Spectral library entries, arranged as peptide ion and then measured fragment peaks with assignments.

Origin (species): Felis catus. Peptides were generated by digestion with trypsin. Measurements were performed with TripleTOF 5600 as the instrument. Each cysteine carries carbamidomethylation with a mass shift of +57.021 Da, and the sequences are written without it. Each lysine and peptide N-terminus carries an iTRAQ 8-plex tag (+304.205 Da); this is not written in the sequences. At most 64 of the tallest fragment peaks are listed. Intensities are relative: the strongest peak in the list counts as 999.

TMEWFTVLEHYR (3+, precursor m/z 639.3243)
110.07 172 Imm-H
130.06 227
132.08 86
136.07 118
139.09 97
141.09 100
147.11 118
159.09 923 Imm-W
173.13 129
175.12 280 y(1)
187.08 97
198.07 97
203.18 140
205.19 86
231.11 175
249.10 118
267.11 97 internal EH
273.14 97
289.13 78
298.12 129
301.14 185
305.21 118 cleaved tag
315.18 100
321.16 132 y(2)-NH3
338.18 172 y(2)
362.23 118
380.19 129 internal LEH
388.24 410
400.17 89
406.25 325 b(1)
451.31 132
458.22 207 y(3)-NH3
475.24 533 y(3)
479.27 89
509.30 97
537.29 262
537.31 274 b(2)
604.28 402 y(4)
604.31 100
648.33 78 b(3)-H2O
665.32 89
666.33 999 b(3)
666.37 173
667.30 86
710.37 103
717.34 313
717.38 501 y(5)
723.35 132
808.42 86
816.44 249 y(6)
816.48 100
824.42 161
852.41 228 b(4)
852.44 226
873.46 140
900.48 140
917.43 115
917.46 199
917.49 366 y(7)
1047.53 102 y(8)-NH3
1064.57 129 y(8)
1082.54 145 b(6)-H2O
1100.54 86 b(6)
1197.71 121
Assignment confidence: firm

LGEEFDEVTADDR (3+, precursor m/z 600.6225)
102.06 105 Imm-E
103.05 47
139.09 52
143.10 63
143.11 67
145.10 130
145.11 60
158.09 124 y(1)-NH3
159.08 66 internal GE-CO
173.09 50 internal TA
175.12 530 y(1)
183.11 67 internal VT-H2O
185.06 45
187.07 108 internal GE
201.12 73 internal VT
201.18 112
203.18 46
217.08 76 internal DE-CO
219.19 68
231.11 77
235.11 48 internal FD-CO
245.08 163 internal DE
259.11 65
263.10 114 internal FD
273.12 151 y(2)-NH3
288.12 52
290.15 999 y(2)
304.23 73
305.21 208
374.14 48 internal EFD-H2O
388.15 74 y(3)-NH3
390.30 84 a(1)
392.15 60 internal EFD
405.17 157 y(3)
418.29 638 b(1)
459.19 53 y(4)-NH3
475.32 356 b(2)
476.19 50
476.21 242 y(4)
560.23 54 y(5)-NH3
576.37 140 a(3)
577.26 939 y(5)
578.24 45
604.36 521 b(3)
604.38 102
676.32 253 y(6)
676.35 143
705.41 201 a(4)
733.40 535 b(4)
733.42 195
787.35 52 y(7)-H2O
787.38 64
805.37 225 y(7)
880.48 84 b(5)
920.37 52
920.40 171 y(8)
920.44 52
995.46 95
995.49 228 b(6)
995.52 196
996.51 60
1124.51 62
1124.56 133 b(7)
1124.59 59
Assignment confidence: firm

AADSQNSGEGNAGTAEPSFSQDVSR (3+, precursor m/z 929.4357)
145.11 89
158.09 127
175.12 152 y(1)
185.09 114 internal PS
244.09 127 internal QD
361.22 257 y(3)
366.14 139
376.23 232
376.26 281 b(1)
429.17 127
434.26 105
447.29 228 b(2)
511.75 139 y(9)²⁺
547.24 112
562.32 266 b(3)
563.28 168
604.28 114
649.33 102
649.37 105
660.28 89
662.27 130
662.37 95
691.33 203 y(6)
691.35 140
759.40 171 b(5)-H2O
777.38 114
777.41 191 b(5)
838.41 152 y(7)
891.43 370 b(6)
891.47 139
925.40 171
925.44 114 y(8)
925.47 156
960.46 139 b(7)-H2O
978.47 101 b(7)
978.52 92
1004.48 228 y(9)-H2O
1022.46 216
1022.47 895
1022.50 999 y(9)
1022.56 166
1023.44 130
1023.52 216
1024.48 89
1035.48 114 b(8)
1133.51 177 y(10)-H2O
1151.55 279 y(10)
1151.58 140
1164.53 152 b(9)
1165.55 139
1221.56 292 b(10)
1222.54 177
1222.59 241 y(11)
1222.64 101
1323.61 140 y(12)
1335.59 270 b(11)
1362.61 150 y(13)-H2O
1380.60 266
1380.63 101 y(13)
1380.67 114
1381.66 115
1406.62 117
1406.65 241 b(12)
1451.71 118
Assignment confidence: firm

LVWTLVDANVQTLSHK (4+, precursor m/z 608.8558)
110.07 85 Imm-H
130.07 434
132.08 64
139.09 137
141.10 104
147.11 105
149.12 119
159.08 57
159.09 415 Imm-W
159.10 65
186.09 108 internal AN
187.07 146
187.15 104
203.19 120
205.19 120
215.10 68 internal VD
215.14 73
221.19 80
225.10 75
285.16 54 internal ANV
286.15 60
301.11 151
301.12 99
305.21 168 cleaved tag
311.18 53
328.19 54
372.19 79
390.29 111
400.18 120
400.19 91
417.29 71
418.29 999 b(1)
419.28 57
419.30 77
451.32 355 y(1)
489.36 65
489.37 91 a(2)
517.36 813 b(2)
566.28 53
568.30 54
588.36 113
588.38 117 y(2)
657.40 111 y(3)-H2O
657.42 251
659.44 61
675.40 346 y(3)
675.44 92 a(3)
695.38 53
703.45 120 b(3)
760.47 91
786.44 58
786.47 200 b(4)-H2O
786.50 199
804.49 182 b(4)
889.51 108
889.54 146 y(5)
889.58 62 a(5)
917.59 58 b(5)
999.61 77
1000.56 69
1000.56 62
1000.58 72 y(6)-NH3
1017.59 62 y(6)
1017.61 80
Assignment confidence: firm

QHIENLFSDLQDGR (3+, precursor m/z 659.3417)
110.07 537 Imm-H
136.08 88
143.10 51
147.11 55
149.12 51
158.09 103 y(1)-NH3
163.10 59
175.12 104 y(1)
201.18 156
203.19 55
205.19 92
219.20 92
232.14 496 y(2)
243.13 51 internal IE
244.09 55
304.23 66
305.20 137
305.22 51
322.23 59
323.23 49
330.14 61 y(3)-NH3
350.14 51 internal FSD
357.18 86 internal IEN
376.25 63
405.27 88 a(1)
418.29 113
433.27 999 b(1)
451.31 125
451.33 59
458.21 62 y(4)-NH3
542.32 108
542.33 85 a(2)
542.34 115
570.32 467
570.33 262 b(2)
570.35 118
588.31 344 y(5)
588.33 110
655.42 70 a(3)
683.41 95 b(3)
703.32 62 y(6)
704.35 51
790.36 270 y(7)
790.39 169
790.43 59
812.44 92
812.47 117 b(4)
898.49 52
926.49 278
926.50 121 b(5)
937.40 128
937.43 158 y(8)
937.46 195
937.48 81
1032.51 55 y(9)-H2O
1039.57 77 b(6)
1050.53 63 y(9)
1164.53 55
1164.57 92 y(10)
1164.60 62
1275.61 99 y(11)-H2O
1293.59 117 y(11)
1293.62 88
1294.57 55
Assignment confidence: firm